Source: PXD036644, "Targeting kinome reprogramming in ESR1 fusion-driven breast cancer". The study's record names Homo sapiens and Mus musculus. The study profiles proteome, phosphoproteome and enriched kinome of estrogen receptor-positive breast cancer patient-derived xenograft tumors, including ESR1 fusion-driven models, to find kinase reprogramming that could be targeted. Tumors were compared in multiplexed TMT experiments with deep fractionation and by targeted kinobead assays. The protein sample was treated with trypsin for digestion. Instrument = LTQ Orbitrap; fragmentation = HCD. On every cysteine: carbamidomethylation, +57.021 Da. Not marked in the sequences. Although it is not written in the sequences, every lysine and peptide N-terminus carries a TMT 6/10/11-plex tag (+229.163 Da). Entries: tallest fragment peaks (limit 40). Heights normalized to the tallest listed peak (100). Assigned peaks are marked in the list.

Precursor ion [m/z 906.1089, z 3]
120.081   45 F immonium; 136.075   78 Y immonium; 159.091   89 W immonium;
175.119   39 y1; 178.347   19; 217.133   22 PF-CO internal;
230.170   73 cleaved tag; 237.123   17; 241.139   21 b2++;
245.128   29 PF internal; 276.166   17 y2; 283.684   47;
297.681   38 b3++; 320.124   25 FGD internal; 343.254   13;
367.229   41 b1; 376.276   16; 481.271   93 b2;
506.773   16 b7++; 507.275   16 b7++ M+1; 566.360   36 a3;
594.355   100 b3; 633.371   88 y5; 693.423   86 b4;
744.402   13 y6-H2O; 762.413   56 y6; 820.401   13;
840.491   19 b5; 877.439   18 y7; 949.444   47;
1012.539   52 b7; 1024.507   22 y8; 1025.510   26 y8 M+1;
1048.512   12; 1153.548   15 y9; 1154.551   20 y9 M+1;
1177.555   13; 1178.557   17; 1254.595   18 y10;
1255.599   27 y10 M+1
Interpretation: HNIVFGDYTWTEFDEPFLTR
ID confidence: 99%
Modified residues: only the fixed ones; Elemental formula: C125[13C]4H179N28[15N]O36; Monoisotopic mass: 2715.3172 Da; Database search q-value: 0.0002; Protein match: Pachytene checkpoint protein 2 homolog (TRIP13, Q15645); Location: 49-68; Measured neutral mass: 2715.305 Da; Stretches of unproven order: G6-D7, Y8-W10, P16-L18